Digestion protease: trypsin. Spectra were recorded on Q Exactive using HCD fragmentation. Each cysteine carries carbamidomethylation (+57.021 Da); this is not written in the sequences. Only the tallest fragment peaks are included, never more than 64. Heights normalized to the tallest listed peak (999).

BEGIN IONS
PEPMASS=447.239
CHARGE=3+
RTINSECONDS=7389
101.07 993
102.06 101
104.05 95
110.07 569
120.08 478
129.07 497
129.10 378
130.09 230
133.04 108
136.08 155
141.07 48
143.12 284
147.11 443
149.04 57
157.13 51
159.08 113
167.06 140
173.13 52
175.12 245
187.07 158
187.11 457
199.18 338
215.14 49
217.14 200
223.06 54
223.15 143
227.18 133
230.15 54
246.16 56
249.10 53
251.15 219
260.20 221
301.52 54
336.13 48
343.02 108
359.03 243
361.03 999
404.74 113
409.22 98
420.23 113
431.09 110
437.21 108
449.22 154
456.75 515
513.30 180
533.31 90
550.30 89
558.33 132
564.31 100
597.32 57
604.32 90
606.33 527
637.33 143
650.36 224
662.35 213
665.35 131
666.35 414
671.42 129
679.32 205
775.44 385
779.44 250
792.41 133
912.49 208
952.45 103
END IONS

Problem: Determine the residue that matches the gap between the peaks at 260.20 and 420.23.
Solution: They sit 160.03 apart, and that matches cysteine (C) with carbamidomethylation (residue mass 160.03).

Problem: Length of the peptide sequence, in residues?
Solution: Residues: 12.

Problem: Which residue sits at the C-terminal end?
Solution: Lysine, i.e. K.

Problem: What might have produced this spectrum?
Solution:
  GAGELHLEICLK | 99%

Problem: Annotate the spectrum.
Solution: {"147.11": "y1", "260.20": "y2", "420.23": "y3", "533.31": "y4", "662.35": "y5", "775.44": "y6", "912.49": "y7", "456.75": "y7^2", "513.30": "y8^2", "606.33": "y10^2", "129.07": "b2", "129.10": "y1-18", "130.09": "y1-17", "597.32": "y10-18^2", "101.07": "a2", "437.21": "internal GELH", "102.06": "imm(E)", "110.07": "imm(H)", "133.04": "imm(C(cam))"}

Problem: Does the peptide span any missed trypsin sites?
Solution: Missed sites: 0.

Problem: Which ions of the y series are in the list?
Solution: y1, y2, y3, y4, y5, y6, y7, y8 and y10.

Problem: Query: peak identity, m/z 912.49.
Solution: The peak at m/z 912.49 is the ion y7, which here means the last 7 residues (HLEICLK), charge 1+.